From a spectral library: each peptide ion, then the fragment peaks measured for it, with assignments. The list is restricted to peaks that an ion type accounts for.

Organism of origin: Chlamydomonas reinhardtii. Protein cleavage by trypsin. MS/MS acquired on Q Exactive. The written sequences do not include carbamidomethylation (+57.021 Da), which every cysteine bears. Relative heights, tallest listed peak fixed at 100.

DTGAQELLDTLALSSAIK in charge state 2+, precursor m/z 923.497
  331.236 24.49 y3+
  473.202 60.45 b5+
  505.297 58.40 y5+
  602.240 54.30 b6+
  618.381 54.59 y6+
  689.419 36.57 y7+
  697.313 14.16 b7-H2O+
  715.327 100.00 b7+
  742.424 19.47 y14-H2O++
  828.409 64.89 b8+
  903.549 47.34 y9+
  1018.580 39.97 y10+
  1044.481 12.10 b10+
  1131.651 43.36 y11+
  1244.730 35.25 y12+
  1355.778 12.68 y13-H2O+
  1373.767 16.37 y13+
Probability: 99%